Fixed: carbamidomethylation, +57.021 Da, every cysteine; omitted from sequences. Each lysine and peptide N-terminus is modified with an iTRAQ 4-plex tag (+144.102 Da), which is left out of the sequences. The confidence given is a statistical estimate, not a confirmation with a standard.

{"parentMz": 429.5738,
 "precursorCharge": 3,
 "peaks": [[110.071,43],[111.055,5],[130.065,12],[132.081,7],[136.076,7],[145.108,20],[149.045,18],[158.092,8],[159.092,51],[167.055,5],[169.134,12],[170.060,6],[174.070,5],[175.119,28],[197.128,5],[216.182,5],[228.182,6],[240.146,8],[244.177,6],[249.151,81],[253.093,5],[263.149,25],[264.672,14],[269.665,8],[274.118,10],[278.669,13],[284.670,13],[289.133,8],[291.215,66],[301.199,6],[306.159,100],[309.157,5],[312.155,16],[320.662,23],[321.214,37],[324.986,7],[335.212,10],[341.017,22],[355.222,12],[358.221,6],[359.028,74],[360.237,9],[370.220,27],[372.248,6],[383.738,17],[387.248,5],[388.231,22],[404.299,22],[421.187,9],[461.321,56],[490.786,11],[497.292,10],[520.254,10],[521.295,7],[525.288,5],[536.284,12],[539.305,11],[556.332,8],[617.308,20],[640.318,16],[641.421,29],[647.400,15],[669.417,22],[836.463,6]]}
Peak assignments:
291.215 → y1
404.299 → y2
461.321 → y3
647.400 → y4
244.177 → b1
301.199 → b2
388.231 → b3
525.288 → b4
263.149 → b4²⁺
640.318 → b5
320.662 → b5²⁺
370.220 → b3-H2O
216.182 → a1
360.237 → a3
497.292 → a4
110.071 → Imm-H
159.092 → Imm-W
145.108 → tag ion
Sequence: VGSHDWGLK - 0.99
Modifications: only the fixed ones | Molecular formula: C53[13C]6H91N15[15N]2O15 | Calculated monoisotopic mass: 1285.7023 Da | Bond coverage: 8 of 8 | From protein: Fibrous sheath-interacting protein 2 (Fsip2, A2ARZ3) | Location: 1055-1063 | Measured neutral mass: 1285.700 Da | Residues the ladder does not order: none

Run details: Derived from Mus musculus. Recorded for this sample: material: sperm; itraq mix: Cmtm4 knockout and wild type. Proteolysis: trypsin. Recorded on Q Exactive.